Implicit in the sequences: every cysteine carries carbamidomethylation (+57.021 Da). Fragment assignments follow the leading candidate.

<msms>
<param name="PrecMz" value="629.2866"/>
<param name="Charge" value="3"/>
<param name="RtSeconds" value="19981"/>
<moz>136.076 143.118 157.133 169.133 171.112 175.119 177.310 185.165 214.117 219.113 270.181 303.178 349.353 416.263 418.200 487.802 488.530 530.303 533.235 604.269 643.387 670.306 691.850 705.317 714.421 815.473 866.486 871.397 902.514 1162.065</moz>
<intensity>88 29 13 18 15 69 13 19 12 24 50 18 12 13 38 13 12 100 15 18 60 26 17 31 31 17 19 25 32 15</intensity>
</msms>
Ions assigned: 136.076 is immonium Y, 175.119 is y1+, 418.200 is y4+, 705.317 is y7+, 871.397 is b7+, 219.113 is b2+, 604.269 is y6+, 533.235 is y5+
Candidate: FAVYDFQYFTADGGER
Estimated probability: 90%
Mods: none
Bond coverage: 7 of 15
Source protein: ADF-H domain-containing protein (TRIADDRAFT_57086, B3S0K8)
Location: 63-78
Observed mass: 1884.838 Da
Residues the ladder does not order: F1-A2, V3-Q7, Y8-F9, G13-E15
Likely co-fragmented peptide: IGVVGAGIEGMSTAINIQR, 3+, precursor 629.34. Ions: 171.112 is b2+, 270.181 is b3+, 303.178 is y2+, 416.263 is y3+, 530.303 is y4+, 643.387 is y5+, 714.421 is y6+, 815.473 is y7+

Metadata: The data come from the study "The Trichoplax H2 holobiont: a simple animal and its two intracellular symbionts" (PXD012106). Sample source (organism): Trichoplax sp. H2. The sample: material: whole animals. Digest: trypsin. MS/MS on Q Exactive, fragmentation by HCD.